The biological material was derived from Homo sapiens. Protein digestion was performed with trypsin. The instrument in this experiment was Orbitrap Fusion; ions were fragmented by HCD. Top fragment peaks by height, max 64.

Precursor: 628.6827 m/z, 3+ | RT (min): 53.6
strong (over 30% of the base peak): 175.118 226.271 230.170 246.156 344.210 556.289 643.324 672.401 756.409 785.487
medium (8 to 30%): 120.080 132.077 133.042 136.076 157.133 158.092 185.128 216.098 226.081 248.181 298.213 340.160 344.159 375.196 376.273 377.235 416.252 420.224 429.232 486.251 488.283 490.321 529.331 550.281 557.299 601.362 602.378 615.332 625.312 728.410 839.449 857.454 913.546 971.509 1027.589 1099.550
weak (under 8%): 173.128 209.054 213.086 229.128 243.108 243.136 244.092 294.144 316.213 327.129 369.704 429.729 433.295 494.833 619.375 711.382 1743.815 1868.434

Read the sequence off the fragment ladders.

The 3+ precursor at m/z 628.6827 corresponds to a neutral mass of 1883.026 Da.

Start at 19.018 (water plus a proton) and follow the y series from the C-terminus:
y1 175.118: +156.100 = R
y2 246.156: +71.038 = A
y3 375.196: +129.040 = E
y4 488.283: +113.087 = L/I
y5 601.362: +113.079 = L/I
y6 672.401: +71.039 = A
y7 785.487: +113.086 = L/I
y8 913.546: +128.059 = Q
y9 1027.589: +114.043 = N
MH+ - last y ion: 856.44 = a gap (residues unknown)

Starting from a proton (1.007), the b series reads from the N-terminus:
b1 344.210: +343.203 = N with the terminal +229.16
b3 556.289: +212.079 = a gap (could be D + P, in either order)
b4 643.324: +87.035 = S
b5 756.409: +113.085 = L/I
b6 857.454: +101.045 = T
b7 971.509: +114.055 = N
b8 1099.550: +128.041 = Q

The steps fix [TMT6plex]-N[212.079 Da]SLTNQLALLEAR, where a mass stands for residues that they leave open. Mass does not tell L from I, so L stands for either.

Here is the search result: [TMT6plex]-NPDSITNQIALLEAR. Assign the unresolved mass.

212.079 = PD (calculated 212.080)
Total: 1883.032 Da calculated, 1883.026 Da from the precursor.

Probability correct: 99%
Fragment matches: 157.13 [internal IA-28]; 158.09 [y1-17]; 175.12 [y1]; 185.13 [internal IA]; 213.09 [internal PD]; 216.10 [internal TN]; 229.13 [y2-17]; 230.17 [intact tag]; 243.11 [internal NQ]; 243.14 [internal LE]; 246.16 [y2]; 298.21 [internal IAL]; 344.21 [b1]; 375.20 [y3]; 488.28 [y4]; 556.29 [b3]; 601.36 [y5]; 615.33 [a4]; 625.31 [b4-18]; 643.32 [b4]; 672.40 [y6]; 728.41 [a5]; 756.41 [b5]; 785.49 [y7]; 839.45 [b6-18]; 857.45 [b6]; 913.55 [y8]; 971.51 [b7]; 1027.59 [y9]; 1099.55 [b8]